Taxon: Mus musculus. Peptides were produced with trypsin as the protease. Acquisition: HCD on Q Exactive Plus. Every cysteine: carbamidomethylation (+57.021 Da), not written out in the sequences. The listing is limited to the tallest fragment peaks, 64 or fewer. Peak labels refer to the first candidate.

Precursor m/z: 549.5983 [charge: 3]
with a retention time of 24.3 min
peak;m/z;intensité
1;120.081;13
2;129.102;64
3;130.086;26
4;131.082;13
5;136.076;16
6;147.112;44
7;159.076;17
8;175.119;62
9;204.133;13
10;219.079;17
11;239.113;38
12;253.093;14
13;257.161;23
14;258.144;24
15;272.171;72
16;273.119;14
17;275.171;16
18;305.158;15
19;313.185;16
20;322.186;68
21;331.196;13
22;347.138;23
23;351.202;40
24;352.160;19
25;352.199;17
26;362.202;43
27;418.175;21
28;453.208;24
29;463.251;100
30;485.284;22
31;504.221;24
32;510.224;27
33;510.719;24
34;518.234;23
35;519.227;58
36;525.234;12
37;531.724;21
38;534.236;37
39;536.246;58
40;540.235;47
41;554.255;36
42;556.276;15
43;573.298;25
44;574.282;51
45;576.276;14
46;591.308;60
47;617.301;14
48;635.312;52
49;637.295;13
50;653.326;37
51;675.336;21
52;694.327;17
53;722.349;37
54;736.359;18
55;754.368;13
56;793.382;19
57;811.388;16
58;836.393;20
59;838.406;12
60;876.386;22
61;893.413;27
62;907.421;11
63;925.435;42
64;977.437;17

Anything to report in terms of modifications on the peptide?
No modification to report.

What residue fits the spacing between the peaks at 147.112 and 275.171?
Observed 128.059, residue mass 128.059, matched to glutamine (Q).

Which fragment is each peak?
463.251  y4
129.102  y1-H2O
591.308  y5
536.246  b5-H2O
635.312  b6-H2O
574.282  y5-NH3
147.112  y1
362.202  y3
925.435  b9
239.113  int HT
653.326  b6
722.349  y6
554.255  b5
893.413  y8
130.086  y1-NH3
573.298  y5-H2O
453.208  b4
258.144  y2-NH3
257.161  y2-H2O
876.386  y8-NH3
836.393  y7
352.160  b3
793.382  b8-H2O
736.359  b7-H2O
977.437  y9-NH3
159.076  int TG
811.388  b8
275.171  y2
253.093  int DH
273.119  int TGN
754.368  b7
131.082  int TG-CO
907.421  b9-H2O

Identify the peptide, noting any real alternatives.
  VDHTTVTGNMQTSQK, 99%